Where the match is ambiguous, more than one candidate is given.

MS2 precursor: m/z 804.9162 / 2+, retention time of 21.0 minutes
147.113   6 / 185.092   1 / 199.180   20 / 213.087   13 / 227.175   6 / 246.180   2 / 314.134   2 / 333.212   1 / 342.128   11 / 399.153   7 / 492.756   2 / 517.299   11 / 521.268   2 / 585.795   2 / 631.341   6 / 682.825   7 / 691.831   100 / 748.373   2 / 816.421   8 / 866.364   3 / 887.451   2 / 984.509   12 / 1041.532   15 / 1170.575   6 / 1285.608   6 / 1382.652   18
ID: IIPDEGPAGQNPSSVK 99%
Mods: none
Molecular formula: C69H113N19O25
Backbone bonds with an ion: 13 of 15
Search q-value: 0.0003
Labelled peaks: y1 +K (147.113) | y2 +V (246.180) | y3 +S (333.212) | y5 +PS (517.299) | y6 +N (631.341) | y8 +GQ (816.421) | y9 +A (887.451) | y10 +P (984.509) | y10++ (492.756) | y11 +G (1041.532) | y11++ (521.268) | y12 +E (1170.575) | y12++ (585.795) | y13 +D (1285.608) | y14 +P (1382.652) | y14++ (691.831) | y15++ +I (748.373) | b2 +II (227.175) | y14-H2O++ (682.825) | a2 (199.180) | internal PS (185.092) | internal PD (213.087) | internal PDE (342.128) | internal PDEG (399.153)

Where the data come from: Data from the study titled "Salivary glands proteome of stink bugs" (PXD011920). Recorded for this sample: material: salivary glands (mature females); extract: soluble protein, trypsin digest. The digesting enzyme was trypsin. Source instrument: Q Exactive Plus.